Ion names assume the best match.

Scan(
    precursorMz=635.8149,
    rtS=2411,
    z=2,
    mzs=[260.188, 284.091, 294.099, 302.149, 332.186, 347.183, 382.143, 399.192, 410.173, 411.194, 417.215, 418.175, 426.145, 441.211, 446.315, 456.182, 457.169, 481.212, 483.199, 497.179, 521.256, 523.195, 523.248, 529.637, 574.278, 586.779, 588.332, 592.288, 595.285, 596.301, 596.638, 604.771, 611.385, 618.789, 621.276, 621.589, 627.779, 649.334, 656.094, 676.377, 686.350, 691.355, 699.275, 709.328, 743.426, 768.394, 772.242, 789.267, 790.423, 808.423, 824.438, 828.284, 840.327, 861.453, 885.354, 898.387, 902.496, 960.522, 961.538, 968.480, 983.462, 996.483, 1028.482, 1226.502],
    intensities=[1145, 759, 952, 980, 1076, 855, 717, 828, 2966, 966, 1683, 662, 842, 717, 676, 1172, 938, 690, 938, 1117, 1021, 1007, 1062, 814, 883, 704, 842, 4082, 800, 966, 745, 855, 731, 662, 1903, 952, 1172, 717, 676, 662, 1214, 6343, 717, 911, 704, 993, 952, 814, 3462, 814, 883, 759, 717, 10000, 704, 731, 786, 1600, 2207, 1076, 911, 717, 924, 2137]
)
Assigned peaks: 410.173 is b3, 417.215 is b4-CH4SO, 481.212 is b4, 521.256 is y5, 574.278 is y6-H2O, 592.288 is y6, 691.355 is y7, 790.423 is y8, 861.453 is y9, 960.522 is y10
Rank 1: M[+15.9949]YVAVVAGTGMR
Chance of being right: 99%
Next best: none found
Theoretical neutral mass: 1269.6210 Da | Intensity explained: 39% | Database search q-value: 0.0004 | From protein: Transglutaminase-like domain-containing protein (LOC116057795, A0A8C9YM72) | Residues whose order the peaks leave open: M1-Y2, G8-R12

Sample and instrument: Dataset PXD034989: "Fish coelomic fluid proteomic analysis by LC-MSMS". The proteins underwent trypsin digestion. The spectra were recorded on timsTOF Pro.